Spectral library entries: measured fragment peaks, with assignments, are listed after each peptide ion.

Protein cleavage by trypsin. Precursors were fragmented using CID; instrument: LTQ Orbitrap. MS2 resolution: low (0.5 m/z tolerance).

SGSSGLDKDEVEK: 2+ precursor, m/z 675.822
- peak 240.1 I=8
- peak 258.2 I=10 <y2-H2O>
- peak 276.2 I=8 <y2>
- peak 375.3 I=13 <y3>
- peak 403.4 I=5
- peak 453.2 I=6
- peak 471.4 I=7
- peak 486.3 I=17 <y4-H2O>
- peak 489.3 I=5 <b6>
- peak 502.3 I=7
- peak 504.4 I=33 <y4>
- peak 505.4 I=5 <y4 M+1>
- peak 517.2 I=15
- peak 551.5 I=6
- peak 560.5 I=39 <y10^2>
- peak 568.2 I=9
- peak 577.3 I=5
- peak 586.3 I=15 <b7-H2O>
- peak 587.4 I=6 <b7-H2O M+1>
- peak 594.6 I=7
- peak 595.5 I=4
- peak 600.8 I=6
- peak 601.5 I=4
- peak 604.1 I=55 <y11^2>
- peak 605.3 I=6
- peak 616.4 I=4
- peak 619.4 I=18 <y5>
- peak 620.4 I=4 <y5 M+1>
- peak 632.7 I=10 <y12^2>
- peak 645.3 I=3
- peak 649.0 I=5
- peak 652.1 I=5
- peak 657.8 I=31
- peak 658.5 I=27
- peak 659.4 I=14
- peak 661.1 I=6
- peak 666.1 I=13
- peak 667.1 I=100 <parent-H2O^2>
- peak 732.3 I=5 <b8>
- peak 747.5 I=35 <y6>
- peak 748.6 I=12 <y6 M+1>
- peak 829.5 I=14 <b9-H2O>
- peak 830.5 I=5
- peak 844.4 I=6 <y7-H2O>
- peak 847.4 I=36 <b9>
- peak 848.5 I=8 <b9 M+1>
- peak 862.4 I=34 <y7>
- peak 863.6 I=10 <y7 M+1>
- peak 958.6 I=4
- peak 973.7 I=4
- peak 975.6 I=12 <y8>
- peak 976.5 I=28 <b10>
- peak 977.6 I=13 <b10 M+1>
- peak 1032.5 I=16 <y9>
- peak 1033.7 I=7 <y9 M+1>
- peak 1057.5 I=4 <b11-H2O>
- peak 1075.5 I=28 <b11>
- peak 1076.5 I=15 <b11 M+1>
- peak 1119.6 I=4 <y10>
- peak 1186.5 I=7 <b12-H2O>
- peak 1187.6 I=4
- peak 1204.5 I=36 <b12>
- peak 1205.6 I=18 <b12 M+1>
- peak 1222.7 I=8
Assignment confidence: 0.99